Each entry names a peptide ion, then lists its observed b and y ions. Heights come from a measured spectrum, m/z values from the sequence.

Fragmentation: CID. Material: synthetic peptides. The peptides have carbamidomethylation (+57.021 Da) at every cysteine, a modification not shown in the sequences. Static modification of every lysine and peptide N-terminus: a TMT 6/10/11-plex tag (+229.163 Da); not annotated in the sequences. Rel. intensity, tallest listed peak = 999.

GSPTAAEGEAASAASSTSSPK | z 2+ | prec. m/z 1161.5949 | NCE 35
374.2237 120 b2
376.2757 120 y1
471.2765 10 b3
473.3285 999 y2
560.3605 230 y3
572.3242 190 b4
611.8275 20 y11^2
643.3613 340 b5
647.3926 230 y4
714.3984 400 b6
748.4402 220 y5
804.8994 10 y15^2
835.4723 280 y6
840.4179 10 y16^2
843.4410 679 b7
900.4624 180 b8
922.5043 490 y7
974.9867 30 y19^2
993.5414 480 y8
1018.5027 20 y20^2
1029.5050 719 b9
1064.5785 300 y9
1100.5421 519 b10
1151.6106 160 y10
1171.5792 230 b11
1222.6477 310 y11
1258.6113 230 b12
1293.6848 430 y12
1329.6484 280 b13
1400.6855 350 b14
1422.7274 70 y13
1479.7488 529 y14
1487.7175 150 b15
1574.7495 80 b16
1608.7914 170 y15
1675.7972 70 b17
1679.8285 160 y16
1750.8656 70 y17
1762.8292 80 b18
1849.8613 190 b19
1851.9133 150 y18
1946.9141 10 b20
1948.9661 90 y19

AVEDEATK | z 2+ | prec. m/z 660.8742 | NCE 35
301.2073 250 b1
376.2757 280 y1
396.7187 10 y5^2
400.2757 220 b2
477.3234 170 y2
510.7742 20 y7^2
529.3184 310 b3
548.3605 260 y3
644.3453 999 b4
677.4031 749 y4
773.3879 320 b5
792.4301 300 y5
844.4250 130 b6
921.4727 320 y6
945.4727 120 b7
1020.5411 290 y7

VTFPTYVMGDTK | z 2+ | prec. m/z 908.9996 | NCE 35
329.2386 230 b1
376.2757 154 y1
430.2863 269 b2
477.3234 768 y2
577.3547 461 b3
592.3503 77 y3
649.3718 192 y4
775.4551 77 b5
780.4123 269 y5
879.4807 192 y6
938.5185 115 b6
1037.5869 192 b7
1042.5441 77 y7
1143.5917 77 y8
1168.6274 115 b8
1240.6445 999 y9
1340.6758 692 b10
1387.7129 192 y10
1441.7235 77 b11
1488.7606 346 y11

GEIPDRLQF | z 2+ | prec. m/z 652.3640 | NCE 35
287.1917 81 b1
294.1448 12 y2
388.2085 139 y6^2
407.2289 23 y3
416.2343 674 b2
449.2532 360 b6^2
505.7953 999 b7^2
529.3184 743 b3
563.3300 837 y4
569.8245 534 b8^2
626.3711 46 b4
678.3569 23 y5
741.3980 813 b5
775.4097 500 y6
888.4938 372 y7
897.4991 12 b6
1010.5832 23 b7
1017.5364 46 y8

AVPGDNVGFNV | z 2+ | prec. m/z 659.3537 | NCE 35
232.1292 130 y2
301.2073 90 b1
379.1976 50 y3
400.2757 999 b2
436.2191 130 y4
535.2875 100 y5
554.3500 10 b4
649.3304 20 y6
669.3769 40 b5
783.4199 130 b6
882.4882 440 b7
918.4316 759 y9
939.5097 220 b8
1017.5000 20 y10
1086.5781 410 b9

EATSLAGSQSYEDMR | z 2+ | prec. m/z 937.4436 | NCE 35
306.1594 581 y2
359.2128 253 b1
421.1864 119 y3
430.2499 239 b2
508.2111 75 y8^2
531.2976 895 b3
536.7219 30 y9^2
550.2289 75 y4
572.2404 60 y10^2
618.3297 388 b4
672.2985 15 y12^2
713.2923 268 y5
722.8223 224 y13^2
731.4137 522 b5
758.3408 60 y14^2
800.3243 253 y6
802.4508 701 b6
859.4723 522 b7
928.3829 999 y7
946.5043 75 b8
1015.4149 164 y8
1072.4364 686 y9
1074.5629 179 b9
1143.4735 641 y10
1161.5948 104 b10
1256.5576 209 y11
1324.6582 89 b11
1343.5896 820 y12
1444.6373 283 y13
1453.7008 164 b12
1515.6744 313 y14
1568.7278 775 b13
1699.7682 179 b14

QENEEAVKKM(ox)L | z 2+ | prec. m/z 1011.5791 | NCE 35
358.2288 70 b1
487.2714 160 b2
582.3829 40 y6^2
601.3143 130 b3
636.3952 80 y3
646.9042 70 y7^2
693.8851 50 b8^2
711.4255 60 y8^2
730.3569 260 b4
768.4470 170 y9^2
832.9683 90 y10^2
859.3995 470 b5
872.5140 999 b9^2
930.4366 340 b6
946.0317 470 b10^2
993.6531 719 y4
1029.5050 370 b7
1092.7216 70 y5
1163.7587 200 y6
1292.8013 130 y7
1386.7629 220 b8
1421.8438 30 y8
1535.8867 90 y9
1664.9293 50 y10

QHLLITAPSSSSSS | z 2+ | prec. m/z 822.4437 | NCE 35
358.2288 30 b1
454.1780 30 y5
495.2877 210 b2
503.8160 60 b7^2
552.3423 20 b8^2
595.8584 40 b9^2
608.3718 170 b3
638.2628 999 y7
639.3744 230 b10^2
682.8904 30 b11^2
709.2999 310 y8
721.4558 440 b4
726.4064 60 b12^2
769.9224 140 b13^2
810.3476 110 y9
834.5399 460 b5
923.4316 110 y10
935.5876 270 b6
1006.6247 839 b7
1036.5157 50 y11
1149.5997 10 y12
1190.7095 40 b9

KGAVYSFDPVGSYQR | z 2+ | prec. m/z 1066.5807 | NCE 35
587.4281 40 b1
610.2944 10 y5
644.4496 10 b2
663.8765 30 b8^2
715.4867 40 b3
790.4479 10 b11^2
806.4155 999 y7
814.5551 50 b4
921.4424 10 y8
977.6184 50 b5
1155.5430 20 y10
1211.7189 10 b7
1318.6062 30 y11
1326.7458 839 b8
1417.6747 10 y12
1545.7333 30 y14
1958.0424 10 b14

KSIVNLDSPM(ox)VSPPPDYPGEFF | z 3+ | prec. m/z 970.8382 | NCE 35
596.2715 60 y5
614.8869 30 b7^2
658.4030 20 b8^2
759.3348 20 y6
780.4470 20 b10^2
829.9812 220 b11^2
873.4973 999 b12^2
874.3618 150 y7
922.0236 20 b13^2
1000.6555 10 b5
1068.4673 30 y9
1076.5898 80 b16^2
1158.1215 300 b17^2
1165.5200 310 y10
1252.5521 60 y11
1299.6799 40 b20^2

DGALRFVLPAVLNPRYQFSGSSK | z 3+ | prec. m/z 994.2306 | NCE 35
345.1971 250 b1
376.2757 500 y1
473.2557 250 b3
586.3398 250 b4
607.3613 500 y4
635.3795 500 b10^2
684.9137 749 b11^2
693.3724 999 y10^2
694.3933 749 y5
741.4557 749 b12^2
742.4409 500 b5
750.3939 250 y11^2
798.4772 500 b13^2
841.4617 749 y6
925.0541 250 b15^2
940.5150 999 y15^2
969.5203 500 y7
1046.5913 500 y17^2
1101.6617 500 b8
1120.1255 749 y18^2
1132.5836 999 y8
1303.2080 749 b22^2
1318.7473 500 y22^2
1368.8201 999 b11
1385.7374 250 y10
1595.9470 500 b13

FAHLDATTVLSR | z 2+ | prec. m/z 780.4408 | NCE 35
375.2350 18 y3
377.2386 218 b1
442.7450 91 b6^2
448.2757 291 b2
474.3035 36 y4
488.2771 18 y9^2
493.2689 36 b7^2
543.7927 54 b8^2
556.8066 109 y10^2
575.3511 36 y5
585.3347 272 b3
592.3251 18 y11^2
649.8690 18 b10^2
676.3988 54 y6
693.3849 36 b11^2
698.4187 200 b4
747.4359 999 y7
813.4457 763 b5
862.4629 345 y8
884.4828 54 b6
975.5469 327 y9
985.5305 18 b7
1112.6058 363 y10
1183.6429 272 y11
1185.6465 73 b9
1298.7306 54 b10
1385.7626 54 b11

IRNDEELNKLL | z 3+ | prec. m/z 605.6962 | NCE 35
245.1860 42 y2
250.1813 69 b2^2
307.2028 55 b3^2
343.2543 69 b1
358.7470 14 y4^2
364.7163 860 b4^2
415.2891 55 y5^2
429.2375 263 b5^2
479.8104 111 y6^2
493.7589 596 b6^2
499.3554 42 b2
544.3317 28 y7^2
550.3009 263 b7^2
716.4868 263 y4
728.4252 55 b4
785.9513 125 b9^2
829.5709 999 y5
842.4933 42 b10^2
958.6135 111 y6
986.5104 55 b6
1087.6560 333 y7
1099.5945 28 b7
1213.6375 14 b8